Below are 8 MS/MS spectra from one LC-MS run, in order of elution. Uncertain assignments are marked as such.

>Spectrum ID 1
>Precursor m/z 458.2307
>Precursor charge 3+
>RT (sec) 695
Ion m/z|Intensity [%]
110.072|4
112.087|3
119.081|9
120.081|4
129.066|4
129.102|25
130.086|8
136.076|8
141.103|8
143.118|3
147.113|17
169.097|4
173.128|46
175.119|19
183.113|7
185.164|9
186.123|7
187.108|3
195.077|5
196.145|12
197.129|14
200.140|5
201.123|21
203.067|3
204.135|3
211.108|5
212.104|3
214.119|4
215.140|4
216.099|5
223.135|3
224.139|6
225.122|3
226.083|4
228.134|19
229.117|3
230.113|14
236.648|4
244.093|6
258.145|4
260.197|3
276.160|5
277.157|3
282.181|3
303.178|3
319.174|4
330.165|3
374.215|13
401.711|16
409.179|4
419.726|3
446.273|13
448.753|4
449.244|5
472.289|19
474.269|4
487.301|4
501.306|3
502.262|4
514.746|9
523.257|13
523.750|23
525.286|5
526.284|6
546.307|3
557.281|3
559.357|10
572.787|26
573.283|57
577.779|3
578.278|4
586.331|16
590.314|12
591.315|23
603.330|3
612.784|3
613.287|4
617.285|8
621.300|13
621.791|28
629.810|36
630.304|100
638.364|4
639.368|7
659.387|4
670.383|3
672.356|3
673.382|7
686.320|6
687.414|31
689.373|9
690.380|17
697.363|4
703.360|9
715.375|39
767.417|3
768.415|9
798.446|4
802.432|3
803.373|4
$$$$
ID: INVEN[Deamidated]VEENRR
Probability correct: 0.95
Modified residues: deamidation on N5
Theoretical neutral mass: 1371.6743 Da
Precursor mass error: -2.9 ppm
Peak annotations:
Imm-R-NH3	112.087
y(1)	175.119
a(2)	200.140
b(2)-NH3	211.108
y(3)++	223.135
b(2)	228.134
y(6)++	401.711
y(8)-H2O++	514.746
y(8)++	523.750
y(4)-NH3	557.281
y(9)++	573.283
y(10)-H2O++	621.300
y(10)-NH3++	621.791
y(10)++	630.304
y(5)-NH3	686.320
y(5)	703.360
y(6)	802.432

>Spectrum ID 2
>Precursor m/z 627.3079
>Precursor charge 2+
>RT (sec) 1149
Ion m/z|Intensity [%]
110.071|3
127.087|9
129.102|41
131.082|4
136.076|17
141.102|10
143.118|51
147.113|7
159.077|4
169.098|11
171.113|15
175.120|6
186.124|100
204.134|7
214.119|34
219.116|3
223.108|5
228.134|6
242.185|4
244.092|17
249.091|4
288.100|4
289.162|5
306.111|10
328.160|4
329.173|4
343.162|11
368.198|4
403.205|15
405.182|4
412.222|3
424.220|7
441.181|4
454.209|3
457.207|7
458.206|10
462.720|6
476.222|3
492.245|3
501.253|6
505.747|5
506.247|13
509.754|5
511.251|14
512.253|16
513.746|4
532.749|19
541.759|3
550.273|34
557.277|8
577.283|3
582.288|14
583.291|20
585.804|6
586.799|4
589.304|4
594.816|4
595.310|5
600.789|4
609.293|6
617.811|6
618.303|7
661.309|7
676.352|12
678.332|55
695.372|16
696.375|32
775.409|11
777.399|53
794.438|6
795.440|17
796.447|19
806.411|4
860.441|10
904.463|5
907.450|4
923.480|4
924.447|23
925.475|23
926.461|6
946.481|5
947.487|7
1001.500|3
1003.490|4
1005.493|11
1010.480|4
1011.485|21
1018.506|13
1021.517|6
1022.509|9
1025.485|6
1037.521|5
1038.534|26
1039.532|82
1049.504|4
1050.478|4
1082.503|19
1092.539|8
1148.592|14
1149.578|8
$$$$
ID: GIGTM[Oxidation]VQFNNR with an M+1 precursor
Probability correct: 0.99
Modified residues: oxidation on M5
Theoretical neutral mass: 1251.6030 Da
Peak annotations:
a(2)	143.118
b(2)	171.113
y(1)	175.120
b(3)	228.134
internal GTM[Oxidation]-H2O	288.100
y(2)	289.162
internal GTM[Oxidation]	306.111
y(3)	403.205
internal GTM[Oxidation]V	405.182
b(5)-CH4SO	412.222
y(7)-NH3++	454.209
b(5)-H2O	458.206
y(7)++	462.720
b(5)	476.222
y(9)-CH4SO++	509.754
y(9)-H2O++	532.749
y(9)++	541.759
y(4)	550.273
b(6)-H2O	557.277
y(5)-NH3	661.309
y(5)	678.332
y(6)	777.399
y(7)-CH4SO	860.441
y(9)-CH4SO	1018.506
y(8)	1025.485
y(9)	1082.503

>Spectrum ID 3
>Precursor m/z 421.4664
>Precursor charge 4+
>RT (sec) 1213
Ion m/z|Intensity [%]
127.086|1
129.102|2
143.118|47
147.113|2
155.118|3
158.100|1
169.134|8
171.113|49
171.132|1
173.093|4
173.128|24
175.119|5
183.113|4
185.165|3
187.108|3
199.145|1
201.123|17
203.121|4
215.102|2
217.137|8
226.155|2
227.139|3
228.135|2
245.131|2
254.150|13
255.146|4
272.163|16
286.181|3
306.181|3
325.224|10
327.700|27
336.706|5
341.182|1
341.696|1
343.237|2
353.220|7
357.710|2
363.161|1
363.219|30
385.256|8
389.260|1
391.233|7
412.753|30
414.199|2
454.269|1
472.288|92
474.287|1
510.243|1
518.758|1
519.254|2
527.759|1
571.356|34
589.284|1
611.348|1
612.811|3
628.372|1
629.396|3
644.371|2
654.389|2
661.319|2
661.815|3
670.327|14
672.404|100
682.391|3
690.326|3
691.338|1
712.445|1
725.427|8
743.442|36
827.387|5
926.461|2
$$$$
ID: IMVN[Deamidated]GIQVHTYNHR
Probability correct: 0.90
Modified residues: deamidation on N4
Theoretical neutral mass: 1681.8359 Da
Precursor mass error: +0.4 ppm
Peak annotations:
y(1)	175.119
a(2)	217.137
b(2)	245.131
y(6)++	414.199
y(8)-H2O++	518.758
y(8)-NH3++	519.254
y(8)++	527.759
y(4)	589.284
y(10)++	612.811
y(11)-H2O++	661.319
y(11)-NH3++	661.815
y(11)++	670.327
y(5)	690.326
y(6)	827.387
y(7)	926.461

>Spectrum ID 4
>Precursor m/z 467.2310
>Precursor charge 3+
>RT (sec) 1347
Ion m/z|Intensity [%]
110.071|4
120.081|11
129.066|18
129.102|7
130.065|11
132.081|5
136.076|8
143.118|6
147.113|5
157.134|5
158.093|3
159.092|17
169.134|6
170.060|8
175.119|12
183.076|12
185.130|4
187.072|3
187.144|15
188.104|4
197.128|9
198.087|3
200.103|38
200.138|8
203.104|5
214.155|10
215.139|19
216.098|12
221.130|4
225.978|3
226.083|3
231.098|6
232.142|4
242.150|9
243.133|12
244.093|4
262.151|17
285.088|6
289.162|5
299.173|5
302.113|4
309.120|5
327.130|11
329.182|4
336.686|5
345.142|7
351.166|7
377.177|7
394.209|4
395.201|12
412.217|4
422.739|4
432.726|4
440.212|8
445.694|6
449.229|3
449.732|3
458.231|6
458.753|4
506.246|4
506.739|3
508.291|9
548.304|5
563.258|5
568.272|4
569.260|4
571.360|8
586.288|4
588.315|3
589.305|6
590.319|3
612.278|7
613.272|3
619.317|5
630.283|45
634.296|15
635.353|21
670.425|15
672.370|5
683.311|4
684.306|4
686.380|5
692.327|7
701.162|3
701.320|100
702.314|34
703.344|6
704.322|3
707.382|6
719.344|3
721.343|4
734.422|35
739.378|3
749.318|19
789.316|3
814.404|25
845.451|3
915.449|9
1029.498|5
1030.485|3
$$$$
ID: GALENTLAET[Dehydrated]ENR
Probability correct: 0.60
Competing matches: GALENTLAE[Dehydrated]TENR, 0.15; GALENTLAETE[Dehydrated]NR, 0.15
Peak annotations, taking the likeliest candidate:
b(2)	129.066
y(1)-NH3	158.093
y(1)	175.119
a(3)	214.155
b(3)	242.150
y(2)	289.162
internal T[Dehydrated]EN-H2O	309.120
internal T[Dehydrated]EN	327.130
internal NTL	329.182
internal ENT	345.142
y(6)++	351.166
y(8)-H2O++	449.229
y(8)-H2O++ isotope	449.732
y(8)++	458.231
y(9)-H2O++	506.246
y(9)-NH3++	506.739
b(6)-H2O	568.272
b(6)-NH3	569.260
b(6)	586.288
y(5)-H2O	612.278
y(5)	630.283
y(6)-H2O	683.311
y(6)	701.320
y(7)	814.404
y(8)	915.449
y(9)	1029.498

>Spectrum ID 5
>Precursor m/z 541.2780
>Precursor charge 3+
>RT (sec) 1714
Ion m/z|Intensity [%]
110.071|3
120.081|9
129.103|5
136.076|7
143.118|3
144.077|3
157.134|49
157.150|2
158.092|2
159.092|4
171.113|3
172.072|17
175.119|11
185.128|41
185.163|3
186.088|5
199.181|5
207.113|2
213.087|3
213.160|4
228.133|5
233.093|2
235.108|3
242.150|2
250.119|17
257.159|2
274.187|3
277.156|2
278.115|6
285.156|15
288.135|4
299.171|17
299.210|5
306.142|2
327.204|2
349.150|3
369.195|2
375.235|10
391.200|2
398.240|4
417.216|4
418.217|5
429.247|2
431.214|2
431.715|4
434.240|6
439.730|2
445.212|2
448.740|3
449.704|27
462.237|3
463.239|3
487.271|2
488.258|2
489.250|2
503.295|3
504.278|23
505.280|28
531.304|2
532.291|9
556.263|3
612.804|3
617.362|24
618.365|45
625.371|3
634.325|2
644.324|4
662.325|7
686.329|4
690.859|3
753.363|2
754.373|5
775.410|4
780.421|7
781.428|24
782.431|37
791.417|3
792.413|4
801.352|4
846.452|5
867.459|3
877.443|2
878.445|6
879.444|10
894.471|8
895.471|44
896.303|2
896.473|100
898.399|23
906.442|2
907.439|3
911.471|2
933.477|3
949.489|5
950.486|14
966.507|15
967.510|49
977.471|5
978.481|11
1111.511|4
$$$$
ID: [Carbamidomethyl]-GGLIIGGVPDSTEHGR
Probability correct: 0.35
Peak annotations:
Imm-H	110.071
a(2)	144.077
y(1)-NH3	158.092
b(2)	172.072
y(1)	175.119
a(3)	257.159
b(3)	285.156
y(3)	369.195
b(4)	398.240
y(8)++	449.704
y(11)++	556.263
y(12)++	612.804
b(7)	625.371
y(6)	686.329
y(7)	801.352
y(8)	898.399
y(11)	1111.511

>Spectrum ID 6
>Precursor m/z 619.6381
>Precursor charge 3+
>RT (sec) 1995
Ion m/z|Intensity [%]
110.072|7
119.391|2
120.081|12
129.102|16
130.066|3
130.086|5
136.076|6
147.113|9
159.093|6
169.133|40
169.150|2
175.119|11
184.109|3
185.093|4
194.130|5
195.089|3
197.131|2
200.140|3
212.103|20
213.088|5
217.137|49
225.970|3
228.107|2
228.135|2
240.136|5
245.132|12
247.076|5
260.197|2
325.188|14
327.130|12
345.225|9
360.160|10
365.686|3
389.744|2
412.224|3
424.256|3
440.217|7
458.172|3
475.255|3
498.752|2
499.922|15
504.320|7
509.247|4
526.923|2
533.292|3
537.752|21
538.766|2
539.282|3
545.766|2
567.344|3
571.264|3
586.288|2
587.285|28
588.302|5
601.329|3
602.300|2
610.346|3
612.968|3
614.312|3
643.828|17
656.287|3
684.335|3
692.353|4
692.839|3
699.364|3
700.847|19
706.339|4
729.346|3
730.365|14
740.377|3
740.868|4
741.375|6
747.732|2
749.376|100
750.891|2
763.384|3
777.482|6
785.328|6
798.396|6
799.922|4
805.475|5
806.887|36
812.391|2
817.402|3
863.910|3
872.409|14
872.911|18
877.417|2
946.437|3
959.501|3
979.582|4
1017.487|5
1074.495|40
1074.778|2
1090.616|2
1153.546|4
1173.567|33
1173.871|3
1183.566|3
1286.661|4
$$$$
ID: IMDPNIVGAEH[Carbamidomethyl]YDVAR
Probability correct: 0.65
Competing matches: IMDPNIVGAEHYD[Carbamidomethyl]VAR, 0.10
Peak annotations, taking the likeliest candidate:
Imm-H	110.072
Imm-Y	136.076
y(1)	175.119
internal PN-CO	184.109
internal DP-CO	185.093
internal NI-CO	200.140
internal PN	212.103
internal DP	213.088
a(2)	217.137
internal NI	228.135
b(2)	245.132
internal MD	247.076
internal PNI	325.188
internal DPN	327.130
y(3)	345.225
b(3)	360.160
internal PNIV	424.256
internal DPNI	440.217
internal MDPN	458.172
y(13)+++	499.922
y(8)++	509.247
y(9)++	537.752
y(10)++	587.285
y(11)++	643.828
b(6)	684.335
y(12)++	700.847
y(13)-H2O++	740.377
y(13)-NH3++	740.868
y(13)-NH3++ isotope	741.375
y(13)++	749.376
y(14)++	806.887
y(6)	817.402
y(15)++	872.409
y(15)++ isotope	872.911
y(7)	946.437
y(8)	1017.487
y(9)	1074.495
y(10)	1173.567
y(11)	1286.661

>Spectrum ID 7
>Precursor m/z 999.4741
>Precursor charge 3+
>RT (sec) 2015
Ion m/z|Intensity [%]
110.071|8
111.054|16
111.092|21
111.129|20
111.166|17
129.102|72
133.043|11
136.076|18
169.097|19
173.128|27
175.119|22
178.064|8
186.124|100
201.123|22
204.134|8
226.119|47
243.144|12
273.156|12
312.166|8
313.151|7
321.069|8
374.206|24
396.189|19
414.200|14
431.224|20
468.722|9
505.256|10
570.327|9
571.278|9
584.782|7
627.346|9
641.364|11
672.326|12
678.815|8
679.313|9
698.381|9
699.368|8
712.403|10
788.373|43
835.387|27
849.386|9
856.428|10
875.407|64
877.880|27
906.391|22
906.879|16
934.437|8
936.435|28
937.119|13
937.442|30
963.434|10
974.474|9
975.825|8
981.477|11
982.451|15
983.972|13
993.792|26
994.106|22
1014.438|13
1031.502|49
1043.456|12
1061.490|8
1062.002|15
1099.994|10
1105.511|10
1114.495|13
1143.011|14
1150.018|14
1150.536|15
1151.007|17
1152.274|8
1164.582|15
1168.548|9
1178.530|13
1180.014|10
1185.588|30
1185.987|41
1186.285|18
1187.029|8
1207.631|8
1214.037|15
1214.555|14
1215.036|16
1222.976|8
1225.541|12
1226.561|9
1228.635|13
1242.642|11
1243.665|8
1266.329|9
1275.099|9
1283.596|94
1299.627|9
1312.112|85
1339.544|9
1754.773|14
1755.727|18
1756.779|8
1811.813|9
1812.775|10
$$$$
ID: TSGKPVAASLC[Carbamidomethyl]IGPEGDM[Carbamidomethyl]HGVSPGEC[Carbamidomethyl]AVR
Probability correct: 0.50
Competing matches: TSGKPVAASLC[Carbamidomethyl]IGPE[Carbamidomethyl]GDMHGVSPGEC[Carbamidomethyl]AVR, 0.10; TSGKPVAASLC[Carbamidomethyl]IGPEGD[Carbamidomethyl]MHGVSPGEC[Carbamidomethyl]AVR, 0.05
Peak annotations, taking the likeliest candidate:
Imm-H	110.071
Imm-C(cam)	133.043
y(1)	175.119
internal SGK	273.156
b(4)	374.206
y(4)	505.256
b(6)	570.327
y(11)++	584.782
b(7)	641.364
y(12)++	678.815
y(12)++ isotope	679.313
b(8)	712.403
y(7)	788.373
y(8)	875.407
y(16)++	877.880
y(17)++	906.391
y(9)	974.474
precursor-NH3+++	993.792
y(10)	1031.502
b(21)++	1061.490
y(21)++	1143.011
y(11)-H2O	1150.536
y(11)	1168.548
y(22)++	1178.530
y(23)++	1214.037
b(13)	1242.642
y(25)++	1312.112
y(16)	1754.773
y(17)	1811.813

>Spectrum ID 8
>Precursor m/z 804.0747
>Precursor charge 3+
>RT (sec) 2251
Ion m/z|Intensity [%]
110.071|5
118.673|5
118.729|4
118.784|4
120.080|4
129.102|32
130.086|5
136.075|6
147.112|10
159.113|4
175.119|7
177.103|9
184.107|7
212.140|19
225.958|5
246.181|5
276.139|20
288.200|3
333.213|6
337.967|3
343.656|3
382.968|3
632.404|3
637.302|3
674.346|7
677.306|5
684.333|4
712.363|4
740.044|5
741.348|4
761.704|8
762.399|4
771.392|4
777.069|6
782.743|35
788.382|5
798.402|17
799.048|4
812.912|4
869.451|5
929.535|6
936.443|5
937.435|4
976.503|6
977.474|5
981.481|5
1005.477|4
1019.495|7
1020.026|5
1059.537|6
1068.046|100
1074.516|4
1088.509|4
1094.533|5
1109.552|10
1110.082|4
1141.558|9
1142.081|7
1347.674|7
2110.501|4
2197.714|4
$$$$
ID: no reliable match

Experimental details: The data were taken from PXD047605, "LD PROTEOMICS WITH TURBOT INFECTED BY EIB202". Sample species: Scophthalmus maximus. Conditions of this sample: material: liver lipid droplets; time: 48 hours post-injection; treatment: PBS injection (control). The protein sample was treated with trypsin for digestion. MS2 spectra: HCD, acquired on Q Exactive HF.